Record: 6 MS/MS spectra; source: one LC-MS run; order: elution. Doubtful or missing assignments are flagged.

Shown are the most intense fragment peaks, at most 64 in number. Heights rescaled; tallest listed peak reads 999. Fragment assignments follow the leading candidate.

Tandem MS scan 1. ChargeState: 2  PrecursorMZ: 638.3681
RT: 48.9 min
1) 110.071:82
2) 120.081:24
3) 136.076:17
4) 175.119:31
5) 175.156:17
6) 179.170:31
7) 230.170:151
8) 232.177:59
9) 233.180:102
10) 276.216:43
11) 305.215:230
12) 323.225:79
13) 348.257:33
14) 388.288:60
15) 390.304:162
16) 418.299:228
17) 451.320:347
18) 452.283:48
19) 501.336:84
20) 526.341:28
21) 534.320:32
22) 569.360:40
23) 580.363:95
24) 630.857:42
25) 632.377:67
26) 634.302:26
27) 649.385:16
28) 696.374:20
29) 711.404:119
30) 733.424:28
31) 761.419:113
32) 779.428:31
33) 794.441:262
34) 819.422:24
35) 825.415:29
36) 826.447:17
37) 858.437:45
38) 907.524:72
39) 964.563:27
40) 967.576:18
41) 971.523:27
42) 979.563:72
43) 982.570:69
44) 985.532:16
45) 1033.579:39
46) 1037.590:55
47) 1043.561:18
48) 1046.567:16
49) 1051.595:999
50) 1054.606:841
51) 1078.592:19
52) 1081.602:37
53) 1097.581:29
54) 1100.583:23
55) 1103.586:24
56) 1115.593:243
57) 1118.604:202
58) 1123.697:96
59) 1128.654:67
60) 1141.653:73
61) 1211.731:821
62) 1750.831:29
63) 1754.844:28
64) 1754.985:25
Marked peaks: none
Plausible peptides: unassigned
Neutral mass: 1274.722 Da

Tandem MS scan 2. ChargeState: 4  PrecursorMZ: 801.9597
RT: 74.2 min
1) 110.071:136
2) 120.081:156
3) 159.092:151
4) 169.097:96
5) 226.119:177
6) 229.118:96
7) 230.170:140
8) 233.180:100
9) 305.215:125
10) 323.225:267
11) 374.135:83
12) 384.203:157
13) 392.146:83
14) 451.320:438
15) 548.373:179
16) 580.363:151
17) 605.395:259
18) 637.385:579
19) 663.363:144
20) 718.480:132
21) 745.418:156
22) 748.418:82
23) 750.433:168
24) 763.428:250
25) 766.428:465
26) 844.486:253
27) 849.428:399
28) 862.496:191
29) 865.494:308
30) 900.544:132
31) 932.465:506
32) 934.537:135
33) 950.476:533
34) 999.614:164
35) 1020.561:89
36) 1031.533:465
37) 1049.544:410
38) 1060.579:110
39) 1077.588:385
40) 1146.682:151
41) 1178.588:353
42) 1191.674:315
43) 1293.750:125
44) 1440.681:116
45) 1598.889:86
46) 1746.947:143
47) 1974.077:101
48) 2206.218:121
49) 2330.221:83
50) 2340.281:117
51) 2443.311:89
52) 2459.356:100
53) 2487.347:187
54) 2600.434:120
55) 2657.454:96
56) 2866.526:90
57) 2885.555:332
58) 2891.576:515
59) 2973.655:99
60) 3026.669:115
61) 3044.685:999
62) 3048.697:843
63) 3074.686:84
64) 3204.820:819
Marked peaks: none
Plausible peptides: unassigned
Neutral mass: 3203.810 Da
A peptide near this m/z would explain some peaks: [TMTpro]-SVGDGETVEFDVVEGEK[TMTpro] (3+, m/z 802.08): y1+ 451.320, y2+ 580.363, y3+ 637.385, b4+ 663.363, y4+ 766.428, b6+ 849.428, y5+ 865.494, b7+ 950.476, b8+ 1049.544, b9+ 1178.588, b11+ 1440.681

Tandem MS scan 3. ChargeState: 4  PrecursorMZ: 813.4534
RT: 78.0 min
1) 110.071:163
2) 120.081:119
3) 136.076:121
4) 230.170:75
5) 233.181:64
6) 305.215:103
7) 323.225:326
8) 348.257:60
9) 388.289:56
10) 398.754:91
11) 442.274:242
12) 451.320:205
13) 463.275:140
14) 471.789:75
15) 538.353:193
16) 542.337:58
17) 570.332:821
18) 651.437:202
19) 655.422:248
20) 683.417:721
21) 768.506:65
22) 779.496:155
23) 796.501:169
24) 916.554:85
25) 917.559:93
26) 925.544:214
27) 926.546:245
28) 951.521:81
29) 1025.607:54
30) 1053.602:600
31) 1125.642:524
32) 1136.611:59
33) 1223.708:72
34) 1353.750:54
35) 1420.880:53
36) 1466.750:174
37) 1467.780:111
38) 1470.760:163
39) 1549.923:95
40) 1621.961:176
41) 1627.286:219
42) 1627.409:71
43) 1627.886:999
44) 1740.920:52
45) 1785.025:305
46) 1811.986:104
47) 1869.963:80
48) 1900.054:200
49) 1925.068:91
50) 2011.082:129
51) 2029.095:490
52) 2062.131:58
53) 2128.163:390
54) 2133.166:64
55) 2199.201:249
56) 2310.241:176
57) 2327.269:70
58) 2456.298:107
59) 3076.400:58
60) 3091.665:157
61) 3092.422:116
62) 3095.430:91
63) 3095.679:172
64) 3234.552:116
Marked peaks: none
Plausible peptides: unassigned
Neutral mass: 3249.784 Da

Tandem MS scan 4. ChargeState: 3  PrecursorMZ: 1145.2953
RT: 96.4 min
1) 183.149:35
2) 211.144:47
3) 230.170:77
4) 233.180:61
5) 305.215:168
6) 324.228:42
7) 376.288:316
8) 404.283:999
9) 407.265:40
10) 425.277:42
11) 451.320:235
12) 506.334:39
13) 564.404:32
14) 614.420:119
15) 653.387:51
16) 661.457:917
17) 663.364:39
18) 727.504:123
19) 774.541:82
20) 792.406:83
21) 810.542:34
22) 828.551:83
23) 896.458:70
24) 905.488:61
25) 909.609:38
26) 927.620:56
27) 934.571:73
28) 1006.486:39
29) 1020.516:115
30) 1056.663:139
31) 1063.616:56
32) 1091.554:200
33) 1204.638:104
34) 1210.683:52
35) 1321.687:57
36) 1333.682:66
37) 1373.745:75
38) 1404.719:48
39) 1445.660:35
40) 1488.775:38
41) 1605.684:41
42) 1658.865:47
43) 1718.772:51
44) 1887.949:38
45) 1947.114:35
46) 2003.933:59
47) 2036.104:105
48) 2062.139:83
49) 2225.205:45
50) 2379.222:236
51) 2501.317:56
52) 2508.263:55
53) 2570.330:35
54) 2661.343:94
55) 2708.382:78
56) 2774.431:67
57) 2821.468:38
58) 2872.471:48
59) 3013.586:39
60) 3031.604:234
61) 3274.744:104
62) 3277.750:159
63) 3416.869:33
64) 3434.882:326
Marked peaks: none
Plausible peptides: unidentified
Neutral mass: 3432.864 Da

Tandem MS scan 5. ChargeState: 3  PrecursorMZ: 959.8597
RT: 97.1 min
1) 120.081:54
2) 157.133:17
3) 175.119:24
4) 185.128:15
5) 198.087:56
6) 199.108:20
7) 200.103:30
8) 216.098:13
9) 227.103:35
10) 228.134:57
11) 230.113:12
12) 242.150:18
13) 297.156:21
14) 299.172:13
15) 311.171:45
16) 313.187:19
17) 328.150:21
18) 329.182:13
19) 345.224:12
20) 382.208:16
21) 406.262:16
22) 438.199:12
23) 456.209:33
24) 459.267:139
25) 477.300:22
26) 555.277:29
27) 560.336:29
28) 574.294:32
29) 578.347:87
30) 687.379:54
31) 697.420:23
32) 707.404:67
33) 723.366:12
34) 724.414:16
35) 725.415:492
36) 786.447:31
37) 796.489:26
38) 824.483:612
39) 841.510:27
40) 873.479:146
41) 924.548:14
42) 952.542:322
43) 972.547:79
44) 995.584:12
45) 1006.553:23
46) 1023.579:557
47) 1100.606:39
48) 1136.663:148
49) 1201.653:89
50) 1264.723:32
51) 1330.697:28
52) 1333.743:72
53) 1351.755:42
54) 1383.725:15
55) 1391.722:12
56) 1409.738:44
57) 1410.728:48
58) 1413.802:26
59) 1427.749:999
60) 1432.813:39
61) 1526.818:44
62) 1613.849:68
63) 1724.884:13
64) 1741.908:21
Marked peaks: none
Plausible peptides: not identified
Neutral mass: 2876.557 Da

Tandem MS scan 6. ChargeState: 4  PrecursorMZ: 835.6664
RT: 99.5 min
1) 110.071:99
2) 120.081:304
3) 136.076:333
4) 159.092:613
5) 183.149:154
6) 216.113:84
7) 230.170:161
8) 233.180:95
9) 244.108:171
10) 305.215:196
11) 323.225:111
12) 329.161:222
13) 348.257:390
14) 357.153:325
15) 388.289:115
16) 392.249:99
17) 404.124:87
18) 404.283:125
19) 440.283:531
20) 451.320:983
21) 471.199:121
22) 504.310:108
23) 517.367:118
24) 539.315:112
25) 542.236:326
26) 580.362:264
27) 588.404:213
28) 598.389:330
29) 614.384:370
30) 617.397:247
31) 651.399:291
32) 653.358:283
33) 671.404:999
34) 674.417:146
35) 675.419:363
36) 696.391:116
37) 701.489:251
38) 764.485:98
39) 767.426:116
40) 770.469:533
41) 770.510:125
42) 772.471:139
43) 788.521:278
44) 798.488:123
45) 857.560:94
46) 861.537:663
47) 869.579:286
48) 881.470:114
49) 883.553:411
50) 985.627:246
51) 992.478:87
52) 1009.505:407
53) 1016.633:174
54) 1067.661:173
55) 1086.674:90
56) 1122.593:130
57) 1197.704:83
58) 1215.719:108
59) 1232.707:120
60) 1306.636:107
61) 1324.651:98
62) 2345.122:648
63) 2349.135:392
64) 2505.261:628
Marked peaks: none
Plausible peptides: not identified
Neutral mass: 3338.636 Da

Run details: Species: Rattus norvegicus. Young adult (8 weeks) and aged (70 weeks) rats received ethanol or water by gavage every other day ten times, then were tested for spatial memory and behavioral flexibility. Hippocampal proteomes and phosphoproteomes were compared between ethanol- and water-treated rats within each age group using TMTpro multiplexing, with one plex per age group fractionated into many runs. The sample: material: hippocampus; time: aged (70 weeks old at start); tmt mix: ethanol gavage and water gavage rats; fraction: 9. Proteins were digested with trypsin. Instrument = Q Exactive HF.